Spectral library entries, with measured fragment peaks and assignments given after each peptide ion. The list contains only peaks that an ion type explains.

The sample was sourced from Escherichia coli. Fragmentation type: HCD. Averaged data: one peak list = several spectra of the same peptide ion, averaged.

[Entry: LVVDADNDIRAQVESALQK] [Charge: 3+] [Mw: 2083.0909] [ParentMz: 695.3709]
{185.165, 999} = a2; {213.160, 679} = b2; {936.477, 543} = y17²⁺; {886.943, 381} = y16²⁺; {272.160, 236} = int. SAL; {829.431, 225} = y15²⁺; {258.145, 167} = y2-NH3; {621.862, 166} = y11²⁺; {147.113, 160} = y1; {736.401, 117} = y13²⁺
{275.172, 108} = y2; {242.150, 104} = int. LQ; {793.917, 102} = y14²⁺; {794.406, 87} = y14²⁺ M+1; {736.893, 79} = y13²⁺ M+1; {257.162, 68} = y2-H2O
Reliability: 99%